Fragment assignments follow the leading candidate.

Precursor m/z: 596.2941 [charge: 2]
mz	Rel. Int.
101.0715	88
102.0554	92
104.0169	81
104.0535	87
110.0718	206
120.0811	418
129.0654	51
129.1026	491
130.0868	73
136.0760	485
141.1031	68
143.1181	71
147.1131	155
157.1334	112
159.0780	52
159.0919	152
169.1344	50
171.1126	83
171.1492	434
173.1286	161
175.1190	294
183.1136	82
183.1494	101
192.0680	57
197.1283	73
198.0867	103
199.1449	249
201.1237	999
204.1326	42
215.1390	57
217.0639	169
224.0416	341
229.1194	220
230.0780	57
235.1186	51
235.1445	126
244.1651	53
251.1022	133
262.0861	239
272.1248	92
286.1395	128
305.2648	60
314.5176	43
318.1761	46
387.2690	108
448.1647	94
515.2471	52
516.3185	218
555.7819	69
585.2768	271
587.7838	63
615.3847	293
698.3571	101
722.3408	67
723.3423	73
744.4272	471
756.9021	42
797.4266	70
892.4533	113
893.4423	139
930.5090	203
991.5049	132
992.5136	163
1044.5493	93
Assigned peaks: [(175.1190, "y1"), (387.2690, "y3"), (516.3185, "y4"), (615.3847, "y5"), (744.4272, "y6"), (930.5090, "y7"), (1044.5493, "y8"), (262.0861, "b2"), (448.1647, "b3"), (198.0867, "b2-CH4SO"), (587.7838, "precursor-NH3++"), (102.0554, "imm(E)"), (104.0535, "imm(M)"), (159.0919, "imm(W)")]
Interpretation: M(ox)NWEVEVIR
Chance of being right: 99%
Modifications: oxidation on M1 | Elemental formula: C52H82N14O16S | Calculated mass: 1190.5754 Da | Precursor mass error: -1.5 ppm | Intensity explained: 25% | Cleavages seen: 7 of 8 | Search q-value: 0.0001 | Source protein: Putative dipeptidase YtjP (ytjP, O34944) | Position in protein: 1-9 | Species: Bacillus subtilis | Measured neutral mass: 1190.574 Da | Order not fixed by the main ion series: V7-I8

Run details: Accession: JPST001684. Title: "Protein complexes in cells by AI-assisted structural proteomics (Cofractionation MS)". Sample organism: Bacillus subtilis subsp. subtilis str. 168. The sample: strain: 168. Proteins were proteolysed with trypsin. MS instrument: Q Exactive.